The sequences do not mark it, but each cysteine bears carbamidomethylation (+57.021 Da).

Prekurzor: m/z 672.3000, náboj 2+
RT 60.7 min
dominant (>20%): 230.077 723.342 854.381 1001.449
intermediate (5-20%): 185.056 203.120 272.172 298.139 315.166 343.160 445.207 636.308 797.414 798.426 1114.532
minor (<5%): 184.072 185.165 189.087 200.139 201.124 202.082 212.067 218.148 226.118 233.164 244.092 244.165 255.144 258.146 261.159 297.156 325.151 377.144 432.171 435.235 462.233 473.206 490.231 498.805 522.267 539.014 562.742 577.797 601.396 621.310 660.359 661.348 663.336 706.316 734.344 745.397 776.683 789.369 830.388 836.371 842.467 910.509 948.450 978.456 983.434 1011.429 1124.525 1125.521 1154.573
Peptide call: NN(deam)IFMSNSYPR
Est. probability: 60%
Next best: N(deam)NIFMSNSYPR (confidence 30%)
Positional isomers that this scan does not fully resolve.
Source protein: Myeloperoxidase (MPO, P05164) | Measured neutral mass: 1342.585 Da
Labelled peaks for the first candidate: 202.082 a2 | 212.067 b2-H2O | 230.077 b2 | 233.164 int. IF-CO | 255.144 y2-NH3 | 261.159 int. IF | 272.172 y2 | 315.166 a3 | 325.151 b3-H2O | 343.160 b3 | 435.235 y3 | 462.233 a4 | 473.206 b4-NH3 | 490.231 b4 | 522.267 y4 | 636.308 y5 | 706.316 y6-NH3 | 723.342 y6 | 836.371 y7-H2O | 854.381 y7 | 983.434 y8-H2O | 1001.449 y8 | 1114.532 y9

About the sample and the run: Taxon: Homo sapiens. Recorded for this sample: material: exosomes (extracellular vesicles) from AML blasts; clinical group: acute myeloid leukemia; method: LC-MS/MS, Q Exactive. Digestion enzyme: trypsin. The experiment used HCD for fragmentation.